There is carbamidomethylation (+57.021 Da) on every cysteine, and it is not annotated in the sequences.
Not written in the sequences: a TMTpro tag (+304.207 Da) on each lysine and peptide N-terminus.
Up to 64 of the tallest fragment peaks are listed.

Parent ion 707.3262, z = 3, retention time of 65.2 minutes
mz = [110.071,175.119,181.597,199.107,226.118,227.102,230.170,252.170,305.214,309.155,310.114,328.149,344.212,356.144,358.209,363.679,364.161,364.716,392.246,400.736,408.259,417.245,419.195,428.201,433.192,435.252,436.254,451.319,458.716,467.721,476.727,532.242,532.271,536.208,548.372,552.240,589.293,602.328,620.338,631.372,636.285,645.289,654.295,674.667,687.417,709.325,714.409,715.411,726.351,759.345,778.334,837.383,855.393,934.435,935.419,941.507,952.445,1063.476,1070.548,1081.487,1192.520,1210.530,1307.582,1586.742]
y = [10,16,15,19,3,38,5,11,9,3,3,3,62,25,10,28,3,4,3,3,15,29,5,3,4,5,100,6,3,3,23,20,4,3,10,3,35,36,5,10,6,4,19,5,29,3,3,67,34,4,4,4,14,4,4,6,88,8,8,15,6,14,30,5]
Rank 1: MPS[Phospho]IPEEPEHGDLER
ID confidence: confident
Mods: phosphorylation on S3
Mass error: -2.4 ppm
Intensity explained: 78%
Precursor neutral mass: 2118.957 Da
Marked peaks: 436.254 b(1); 952.445 y(8); 715.411 b(4)-H3PO4; 227.102 internal PE; 602.328 b(3)-H3PO4; 589.293 y(5); 726.351 y(6); 1307.582 y(11); 417.245 y(3); 363.679 y(6)++; 356.144 internal PEE; 476.727 y(8)++; 532.242 y(9)-H2O++; 654.295 y(11)++; 199.107 internal PE-CO; 175.119 y(1); 408.259 a(1); 1081.487 y(9); 1210.530 y(10); 855.393 y(7); 110.071 immonium H; 305.214 tag ion; 1063.476 y(9)-H2O; 1070.548 b(7)-H3PO4; 941.507 b(6)-H3PO4; 1192.520 y(10)-H2O; 674.667 p-H3PO4+++; 419.195 y(7)-H2O++; 1586.742 y(14)-H3PO4; 837.383 y(7)-H2O; 532.271 y(4); 935.419 y(8)-NH3; 645.289 y(11)-H2O++; 934.435 y(8)-H2O; 467.721 y(8)-H2O++; 364.161 internal PEH; 536.208 internal PEHGD; 310.114 internal HGD; 428.201 y(7)++; 709.325 y(6)-NH3

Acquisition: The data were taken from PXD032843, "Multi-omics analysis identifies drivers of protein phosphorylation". This sample is of Mus musculus origin. Conditions of this sample: strain: Collaborative Cross strains (mixed in multiplex); material: heart; treatment: fasted 6 hours; extract: Fe-NTA phosphopeptide enrichment; multiplexed samples: male and female mice of 58 Collaborative Cross strains plus pooled reference. The enzyme used for digestion was trypsin. For these spectra the fragmentation method was HCD.